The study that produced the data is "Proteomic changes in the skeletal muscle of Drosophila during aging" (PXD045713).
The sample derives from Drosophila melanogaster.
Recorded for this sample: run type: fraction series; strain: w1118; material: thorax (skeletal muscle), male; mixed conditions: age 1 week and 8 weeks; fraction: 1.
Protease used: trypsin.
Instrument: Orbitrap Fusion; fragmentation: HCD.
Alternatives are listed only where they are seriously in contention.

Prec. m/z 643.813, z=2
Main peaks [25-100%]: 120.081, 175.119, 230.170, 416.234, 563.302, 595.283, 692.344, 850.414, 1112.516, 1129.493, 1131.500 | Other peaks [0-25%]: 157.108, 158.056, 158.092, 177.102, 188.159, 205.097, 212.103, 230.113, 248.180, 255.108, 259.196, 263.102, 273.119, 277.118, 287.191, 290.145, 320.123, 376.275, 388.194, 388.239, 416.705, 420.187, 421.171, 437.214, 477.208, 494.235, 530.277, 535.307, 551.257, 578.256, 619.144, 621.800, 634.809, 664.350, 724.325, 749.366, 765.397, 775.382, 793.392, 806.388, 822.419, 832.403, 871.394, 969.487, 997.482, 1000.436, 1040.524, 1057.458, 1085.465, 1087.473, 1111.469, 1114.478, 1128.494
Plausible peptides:
1. (tmt)-GEFETGFDR, 99%
Theoretical neutral mass: 1285.6142 Da; Cleavages seen: 8 of 8; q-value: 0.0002; From protein: Elongation factor 1 alpha-like factor (eRF3, P91944); Position in protein: 309-317; Protein's organism: Drosophila melanogaster; Stretches of unproven order: none
Peak labels: immonium F 120.081, y1-18 157.108, y1-17 158.092, y1 175.119, internal GF-28 177.102, internal GF 205.097, tag ion 230.170, a1 259.196, internal FD 263.102, y2-17 273.119, internal EF 277.118, b1 287.191, y2 290.145, internal GFD 320.123, a2 388.239, b2 416.234, y3-17 420.187, internal TGFD 421.171, y3 437.214, y4-17 477.208, y4 494.235, a3 535.307, b3 563.302, y5-17 578.256, y5 595.283, precursor-18^2 634.809, a4 664.350, b4 692.344, y6 724.325, a5 765.397, b5-18 775.382, b5 793.392, a6 822.419, b6-18 832.403, b6 850.414, y7 871.394, a7 969.487, b7 997.482, y8 1000.436, b8 1112.516